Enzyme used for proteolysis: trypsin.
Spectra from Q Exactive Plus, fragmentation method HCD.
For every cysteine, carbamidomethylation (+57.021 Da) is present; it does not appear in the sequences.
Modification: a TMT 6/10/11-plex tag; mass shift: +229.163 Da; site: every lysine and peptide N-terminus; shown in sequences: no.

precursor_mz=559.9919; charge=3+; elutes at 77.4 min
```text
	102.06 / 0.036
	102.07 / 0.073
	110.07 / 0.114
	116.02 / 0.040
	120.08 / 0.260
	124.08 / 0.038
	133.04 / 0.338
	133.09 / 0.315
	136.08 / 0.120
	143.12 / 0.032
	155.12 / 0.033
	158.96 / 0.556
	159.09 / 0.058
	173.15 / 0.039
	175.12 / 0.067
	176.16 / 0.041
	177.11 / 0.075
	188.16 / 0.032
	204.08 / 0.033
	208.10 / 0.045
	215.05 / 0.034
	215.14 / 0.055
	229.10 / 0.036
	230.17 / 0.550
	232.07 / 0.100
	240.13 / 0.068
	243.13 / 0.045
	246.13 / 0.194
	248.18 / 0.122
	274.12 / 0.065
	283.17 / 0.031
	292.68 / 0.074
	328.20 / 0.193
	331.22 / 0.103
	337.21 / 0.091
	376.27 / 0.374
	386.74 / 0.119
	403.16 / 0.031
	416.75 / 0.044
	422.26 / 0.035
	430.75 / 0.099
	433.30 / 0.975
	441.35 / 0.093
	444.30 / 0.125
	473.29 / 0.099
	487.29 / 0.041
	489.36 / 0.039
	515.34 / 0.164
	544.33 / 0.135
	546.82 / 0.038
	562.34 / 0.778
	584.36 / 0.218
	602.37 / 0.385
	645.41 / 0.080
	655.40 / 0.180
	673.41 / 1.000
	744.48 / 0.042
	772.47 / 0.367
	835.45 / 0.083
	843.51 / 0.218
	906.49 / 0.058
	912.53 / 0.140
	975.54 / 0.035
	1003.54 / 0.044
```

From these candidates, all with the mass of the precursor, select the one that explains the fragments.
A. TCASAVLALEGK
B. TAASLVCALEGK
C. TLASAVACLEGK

It is C, TLASAVACLEGK. Matching b and y ions: 6 for A, 9 for B and 13 for C.

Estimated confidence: almost certain
Annotation:
m/z 376.27: y1 +K
m/z 433.30: y2 +G
m/z 562.34: y3 +E
m/z 835.45: y5 +CL
m/z 906.49: y6 +A
m/z 331.22: b1 +T
m/z 444.30: b2 +L
m/z 515.34: b3 +A
m/z 602.37: b4 +S
m/z 673.41: b5 +A
m/z 772.47: b6 +V
m/z 843.51: b7 +A
m/z 1003.54: b8 +C
m/z 544.33: y3-H2O
m/z 584.36: b4-H2O
m/z 655.40: b5-H2O
m/z 645.41: a5
m/z 744.48: a6
m/z 975.54: a8
m/z 204.08: int. AC-CO
m/z 215.14: int. LE-CO
m/z 232.07: int. AC
m/z 243.13: int. LE
m/z 246.13: int. CL-CO
m/z 274.12: int. CL
m/z 403.16: int. CLE
m/z 102.06: imm(E)
m/z 133.04: imm(C(cam))
m/z 230.17: whole tag